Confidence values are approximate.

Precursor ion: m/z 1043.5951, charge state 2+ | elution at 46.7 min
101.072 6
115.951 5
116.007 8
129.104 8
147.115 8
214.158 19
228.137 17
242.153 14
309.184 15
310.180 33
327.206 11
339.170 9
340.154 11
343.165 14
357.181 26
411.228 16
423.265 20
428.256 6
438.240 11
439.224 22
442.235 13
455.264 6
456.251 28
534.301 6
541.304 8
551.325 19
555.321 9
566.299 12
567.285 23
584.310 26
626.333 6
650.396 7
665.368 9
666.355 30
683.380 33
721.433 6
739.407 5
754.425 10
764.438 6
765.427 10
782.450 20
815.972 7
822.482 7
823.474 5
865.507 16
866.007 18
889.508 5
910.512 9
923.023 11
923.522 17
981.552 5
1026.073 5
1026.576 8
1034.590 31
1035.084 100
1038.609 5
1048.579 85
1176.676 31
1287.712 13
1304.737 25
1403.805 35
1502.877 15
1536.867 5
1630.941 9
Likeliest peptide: QIDVQVVQKPETAVQLYK (prob. 99%)
Modified residues: none
Calculated monoisotopic mass: 2085.1470 Da
Error: +13.7 ppm
Bonds covered: 15 of 17
Observed mass: 2085.176 Da
Residues whose order the peaks leave open: Q1-I2, P10-E11
Assigned peaks:
- a1, 101.072
- y1-H2O, 129.104
- y1, 147.115
- a2, 214.158
- internal VQ, 228.137
- b2, 242.153
- y2, 310.180
- internal VQV, 327.206
- b3-H2O, 339.170
- b3-NH3, 340.154
- internal DVQ, 343.165
- b3, 357.181
- y3, 423.265
- a4, 428.256
- b4-H2O, 438.240
- b4-NH3, 439.224
- internal DVQV, 442.235
- internal QVVQ, 455.264
- b4, 456.251
- y4-NH3, 534.301
- y4, 551.325
- b5-H2O, 566.299
- b5-NH3, 567.285
- b5, 584.310
- y5, 650.396
- b6-H2O, 665.368
- b6-NH3, 666.355
- b6, 683.380
- y6, 721.433
- b7-H2O, 764.438
- b7-NH3, 765.427
- b7, 782.450
- y14++, 815.972
- y7, 822.482
- y15++, 865.507
- y15++ isotope, 866.007
- b8, 910.512
- y16++, 923.023
- y16++ isotope, 923.522
- precursor-H2O++, 1034.590
- precursor-NH3++, 1035.084
- b9, 1038.609
- y9, 1048.579
- y10, 1176.676
- y11-NH3, 1287.712
- y11, 1304.737
- y12, 1403.805
- y13, 1502.877
- y14, 1630.941

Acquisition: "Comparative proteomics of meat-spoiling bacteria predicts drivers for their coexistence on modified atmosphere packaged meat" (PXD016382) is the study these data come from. The protease used was trypsin. The peptide ions were fragmented by HCD; the mass spectrometer was Q Exactive HF-X.